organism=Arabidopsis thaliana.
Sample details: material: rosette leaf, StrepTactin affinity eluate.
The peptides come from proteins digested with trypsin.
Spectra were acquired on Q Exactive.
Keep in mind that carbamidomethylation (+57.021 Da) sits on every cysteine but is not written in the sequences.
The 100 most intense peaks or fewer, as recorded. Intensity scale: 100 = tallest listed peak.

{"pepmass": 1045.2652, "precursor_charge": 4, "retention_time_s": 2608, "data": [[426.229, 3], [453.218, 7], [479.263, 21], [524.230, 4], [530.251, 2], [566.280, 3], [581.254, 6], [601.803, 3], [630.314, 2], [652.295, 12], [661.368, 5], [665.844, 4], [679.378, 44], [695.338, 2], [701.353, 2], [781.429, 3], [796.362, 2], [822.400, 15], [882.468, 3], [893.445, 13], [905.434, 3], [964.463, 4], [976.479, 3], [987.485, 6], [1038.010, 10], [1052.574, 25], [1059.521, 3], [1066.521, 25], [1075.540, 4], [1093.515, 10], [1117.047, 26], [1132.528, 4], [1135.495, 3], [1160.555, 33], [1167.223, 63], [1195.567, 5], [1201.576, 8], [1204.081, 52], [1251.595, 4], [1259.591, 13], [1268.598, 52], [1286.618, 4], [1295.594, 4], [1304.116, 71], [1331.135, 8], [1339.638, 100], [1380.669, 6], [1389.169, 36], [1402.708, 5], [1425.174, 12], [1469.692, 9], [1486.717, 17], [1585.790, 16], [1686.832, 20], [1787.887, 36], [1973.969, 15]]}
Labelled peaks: 781.429 (y6) | 882.468 (y7 +T) | 1052.574 (y9 +GL) | 1486.717 (y12 +W(diox)TD) | 1585.790 (y13 +V) | 1686.832 (y14 +T) | 1787.887 (y15 +T) | 1973.969 (y16 +W) | 987.485 (y16^2) | 1038.010 (y17^2 +T) | 1066.521 (y18^2 +G) | 1117.047 (y19^2 +T) | 1160.555 (y20^2 +S) | 1204.081 (y21^2 +S) | 1268.598 (y22^2 +E) | 1304.116 (y23^2 +A) | 1339.638 (y24^2 +A) | 1389.169 (y25^2 +V) | 1167.223 (y33^3) | 1251.595 (y36^3 +PGV) | 679.378 (b7) | 1469.692 (y12-17) | 1195.567 (y21-17^2) | 1259.591 (y22-18^2) | 1295.594 (y23-17^2) | 1331.135 (y24-17^2) | 1380.669 (y25-17^2) | 661.368 (b7-18) | 479.263 (internal-PQPGV) | 581.254 (internal-PPEEAG)
What it could be:
* VTPQPGVPPEEAGAAVAAESSTGTWTTVW(diox)TDGLTSLDRYK	85%
Calculated mass: 4177.0128 Da; Measured neutral mass: 4177.032 Da; Order taken from the database: V1-Q4, P5-V7, P8-A15, W29-D31, G32-L33, S35-K40